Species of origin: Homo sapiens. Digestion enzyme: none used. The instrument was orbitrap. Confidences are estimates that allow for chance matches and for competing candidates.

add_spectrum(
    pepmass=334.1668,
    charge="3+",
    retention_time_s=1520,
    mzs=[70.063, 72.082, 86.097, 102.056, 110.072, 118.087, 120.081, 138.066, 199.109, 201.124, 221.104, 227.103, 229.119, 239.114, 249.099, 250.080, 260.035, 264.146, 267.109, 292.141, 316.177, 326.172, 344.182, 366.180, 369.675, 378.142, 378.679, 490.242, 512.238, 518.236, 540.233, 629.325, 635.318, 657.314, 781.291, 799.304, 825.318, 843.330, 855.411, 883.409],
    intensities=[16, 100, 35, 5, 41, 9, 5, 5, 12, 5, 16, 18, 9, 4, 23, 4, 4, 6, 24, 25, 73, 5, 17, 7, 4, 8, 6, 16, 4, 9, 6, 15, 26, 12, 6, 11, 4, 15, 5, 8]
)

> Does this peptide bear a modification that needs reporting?
The answer is no.

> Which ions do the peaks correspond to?
y1 +V (118.087), y3 +PE (344.182), y6 +PGH (635.318), b2 +VE (229.119), b3 +H (366.180), b6 +PGH (657.314), b8 +PE (883.409), y3-H2O (326.172), a2 (201.124), a8 (855.411), internal PE-CO (199.109), internal PE (227.103), internal EH-CO (239.114), internal EH-H2O (249.099), internal EH (267.109), internal HPG (292.141), internal PGHPE (518.236), Imm-V (72.082), Imm-E (102.056), Imm-H (110.072)

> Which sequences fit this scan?
* VEHPGHPEV: 99%

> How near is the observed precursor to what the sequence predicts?
With a calculated m/z of 334.1664, the error comes to +1.2 ppm.

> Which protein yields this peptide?
Protein SON (SON, P18583), residues 522 to 530.

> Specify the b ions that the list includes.
b2, b3, b6 and b8.